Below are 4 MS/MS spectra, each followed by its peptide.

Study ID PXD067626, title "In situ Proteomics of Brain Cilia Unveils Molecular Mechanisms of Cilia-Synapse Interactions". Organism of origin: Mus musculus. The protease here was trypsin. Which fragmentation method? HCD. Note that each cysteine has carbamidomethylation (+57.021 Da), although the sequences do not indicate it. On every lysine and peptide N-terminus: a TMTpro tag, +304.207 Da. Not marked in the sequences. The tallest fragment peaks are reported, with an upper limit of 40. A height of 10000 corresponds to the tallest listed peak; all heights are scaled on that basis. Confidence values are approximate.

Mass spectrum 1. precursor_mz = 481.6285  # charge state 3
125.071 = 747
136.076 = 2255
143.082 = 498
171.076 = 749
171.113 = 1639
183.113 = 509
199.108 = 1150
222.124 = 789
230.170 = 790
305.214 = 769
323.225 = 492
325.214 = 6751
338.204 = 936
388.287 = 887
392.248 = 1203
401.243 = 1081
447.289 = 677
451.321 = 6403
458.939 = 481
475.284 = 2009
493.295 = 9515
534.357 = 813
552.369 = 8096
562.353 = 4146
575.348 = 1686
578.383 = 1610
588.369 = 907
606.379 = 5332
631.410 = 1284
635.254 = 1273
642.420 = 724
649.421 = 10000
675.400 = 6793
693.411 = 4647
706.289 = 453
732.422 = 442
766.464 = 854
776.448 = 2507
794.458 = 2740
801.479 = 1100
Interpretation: STISTPTK
Reliability: probable
Next best: n/a
Cleavages seen: 7 of 7 | Residues the ladder does not order: none
Assigned peaks:
125.071 = 747 "unknown"
136.076 = 2255 "unknown"
143.082 = 498 "unknown"
171.076 = 749 "unknown"
171.113 = 1639 "internal-TP-CO"
183.113 = 509 "unknown"
199.108 = 1150 "internal-TP"
222.124 = 789 "unknown"
230.170 = 790 "unknown"
305.214 = 769 "cleaved tag"
323.225 = 492 "unknown"
325.214 = 6751 "y3++"
338.204 = 936 "unknown"
388.287 = 887 "unknown"
392.248 = 1203 "b1+"
401.243 = 1081 "unknown"
447.289 = 677 "unknown"
451.321 = 6403 "y1+"
458.939 = 481 "unknown"
475.284 = 2009 "b2-H2O+"
493.295 = 9515 "b2+"
534.357 = 813 "y2-H2O+"
552.369 = 8096 "y2+"
562.353 = 4146 "unknown"
575.348 = 1686 "unknown"
578.383 = 1610 "a3+"
588.369 = 907 "b3-H2O+"
606.379 = 5332 "b3+"
631.410 = 1284 "y3-H2O+"
635.254 = 1273 "unknown"
642.420 = 724 "unknown"
649.421 = 10000 "y3+"
675.400 = 6793 "b4-H2O+"
693.411 = 4647 "b4+"
706.289 = 453 "unknown"
732.422 = 442 "unknown"
766.464 = 854 "a5+"
776.448 = 2507 "b5-H2O+"
794.458 = 2740 "b5+"
801.479 = 1100 "unknown"

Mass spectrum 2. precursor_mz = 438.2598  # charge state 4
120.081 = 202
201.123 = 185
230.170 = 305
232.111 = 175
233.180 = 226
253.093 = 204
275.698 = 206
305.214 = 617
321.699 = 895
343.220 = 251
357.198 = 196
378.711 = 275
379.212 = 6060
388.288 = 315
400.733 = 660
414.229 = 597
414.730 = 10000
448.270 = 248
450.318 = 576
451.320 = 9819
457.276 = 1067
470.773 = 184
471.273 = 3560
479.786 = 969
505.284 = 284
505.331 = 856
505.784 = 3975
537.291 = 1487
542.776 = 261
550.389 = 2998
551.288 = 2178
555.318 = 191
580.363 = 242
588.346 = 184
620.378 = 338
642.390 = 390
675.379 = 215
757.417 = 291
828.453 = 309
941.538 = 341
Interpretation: SLHDALCVVK
Reliability: confident
Next best: n/a
Cleavages seen: 8 of 9 | Residues the ladder does not order: S1-L2
Assigned peaks:
120.081 = 202 "unknown"
201.123 = 185 "unknown"
230.170 = 305 "unknown"
232.111 = 175 "unknown"
233.180 = 226 "unknown"
253.093 = 204 "internal-HD"
275.698 = 206 "y2++"
305.214 = 617 "cleaved tag"
321.699 = 895 "b3++"
343.220 = 251 "unknown"
357.198 = 196 "unknown"
378.711 = 275 "unknown"
379.212 = 6060 "b4++"
388.288 = 315 "unknown"
400.733 = 660 "unknown"
414.229 = 597 "unknown"
414.730 = 10000 "b5++"
448.270 = 248 "unknown"
450.318 = 576 "unknown"
451.320 = 9819 "y1+"
457.276 = 1067 "unknown"
470.773 = 184 "unknown"
471.273 = 3560 "b6++"
479.786 = 969 "unknown"
505.284 = 284 "unknown"
505.331 = 856 "b2+"
505.784 = 3975 "unknown"
537.291 = 1487 "unknown"
542.776 = 261 "unknown"
550.389 = 2998 "y2+"
551.288 = 2178 "b7++"
555.318 = 191 "unknown"
580.363 = 242 "unknown"
588.346 = 184 "unknown"
620.378 = 338 "unknown"
642.390 = 390 "b3+"
675.379 = 215 "unknown"
757.417 = 291 "b4+"
828.453 = 309 "b5+"
941.538 = 341 "b6+"

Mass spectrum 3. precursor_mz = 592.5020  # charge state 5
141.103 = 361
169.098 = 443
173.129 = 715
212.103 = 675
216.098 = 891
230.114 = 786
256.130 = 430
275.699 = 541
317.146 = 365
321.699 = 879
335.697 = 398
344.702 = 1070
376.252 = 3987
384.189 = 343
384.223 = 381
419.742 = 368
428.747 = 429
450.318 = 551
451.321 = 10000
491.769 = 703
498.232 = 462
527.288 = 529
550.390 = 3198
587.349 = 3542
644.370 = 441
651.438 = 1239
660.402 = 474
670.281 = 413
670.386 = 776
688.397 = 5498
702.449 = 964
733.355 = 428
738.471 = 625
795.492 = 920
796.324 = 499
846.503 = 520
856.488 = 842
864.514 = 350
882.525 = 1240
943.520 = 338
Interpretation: APNTPASGANGDGSMSQTQSGSTVK
Reliability: probable
Next best: n/a
Cleavages seen: 11 of 24 | Taxon: Achromobacter lyticus | Residues the ladder does not order: P2-N3, P5-A6, G8-Q19
Assigned peaks:
141.103 = 361 "internal-PA-CO"
169.098 = 443 "internal-PA"
173.129 = 715 "unknown"
212.103 = 675 "internal-PN"
216.098 = 891 "internal-NT"
230.114 = 786 "internal-QT"
256.130 = 430 "internal-PAS"
275.699 = 541 "y2++"
317.146 = 365 "internal-SQT"
321.699 = 879 "unknown"
335.697 = 398 "unknown"
344.702 = 1070 "unknown"
376.252 = 3987 "b1+"
384.189 = 343 "internal-NTPA"
384.223 = 381 "unknown"
419.742 = 368 "unknown"
428.747 = 429 "unknown"
450.318 = 551 "unknown"
451.321 = 10000 "y1+"
491.769 = 703 "unknown"
498.232 = 462 "internal-PASGAN"
527.288 = 529 "unknown"
550.390 = 3198 "y2+"
587.349 = 3542 "b3+"
644.370 = 441 "unknown"
651.438 = 1239 "y3+"
660.402 = 474 "a4+"
670.281 = 413 "unknown"
670.386 = 776 "b4-H2O+"
688.397 = 5498 "b4+"
702.449 = 964 "unknown"
733.355 = 428 "unknown"
738.471 = 625 "y4+"
795.492 = 920 "y5+"
796.324 = 499 "unknown"
846.503 = 520 "unknown"
856.488 = 842 "b6+"
864.514 = 350 "y6-H2O+"
882.525 = 1240 "y6+"
943.520 = 338 "b7+"

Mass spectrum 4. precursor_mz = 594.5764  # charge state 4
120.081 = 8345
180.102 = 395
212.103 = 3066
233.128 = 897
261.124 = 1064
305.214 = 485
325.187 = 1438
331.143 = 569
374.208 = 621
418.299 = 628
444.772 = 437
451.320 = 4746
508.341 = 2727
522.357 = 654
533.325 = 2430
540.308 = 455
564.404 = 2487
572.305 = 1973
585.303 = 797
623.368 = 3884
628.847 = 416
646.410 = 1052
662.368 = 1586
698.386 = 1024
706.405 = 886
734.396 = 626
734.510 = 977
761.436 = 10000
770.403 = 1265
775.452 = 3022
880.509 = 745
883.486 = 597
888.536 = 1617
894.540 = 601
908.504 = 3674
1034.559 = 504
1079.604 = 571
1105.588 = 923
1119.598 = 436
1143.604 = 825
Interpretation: LDLDFPNLPYLM(ox)DGK
Reliability: confident
Next best: n/a
Cleavages seen: 12 of 14 | Taxon: Mus musculus | Residues the ladder does not order: P6-N7, P9-Y10
Assigned peaks:
120.081 = 8345 "imm F"
180.102 = 395 "unknown"
212.103 = 3066 "internal-PN"
233.128 = 897 "internal-PY-CO"
261.124 = 1064 "internal-PY"
305.214 = 485 "cleaved tag"
325.187 = 1438 "internal-PNL"
331.143 = 569 "unknown"
374.208 = 621 "internal-LPY"
418.299 = 628 "b1+"
444.772 = 437 "unknown"
451.320 = 4746 "y1+"
508.341 = 2727 "y2+"
522.357 = 654 "unknown"
533.325 = 2430 "b2+"
540.308 = 455 "y7-CH4SO++"
564.404 = 2487 "unknown"
572.305 = 1973 "y7++"
585.303 = 797 "internal-PNLPY"
623.368 = 3884 "y3+"
628.847 = 416 "y8++"
646.410 = 1052 "b3+"
662.368 = 1586 "unknown"
698.386 = 1024 "internal-PNLPYL"
706.405 = 886 "y4-CH4SO+"
734.396 = 626 "y10++"
734.510 = 977 "unknown"
761.436 = 10000 "b4+"
770.403 = 1265 "y4+"
775.452 = 3022 "unknown"
880.509 = 745 "a5+"
883.486 = 597 "y5+"
888.536 = 1617 "unknown"
894.540 = 601 "unknown"
908.504 = 3674 "b5+"
1034.559 = 504 "unknown"
1079.604 = 571 "y7-CH4SO+"
1105.588 = 923 "unknown"
1119.598 = 436 "b7+"
1143.604 = 825 "y7+"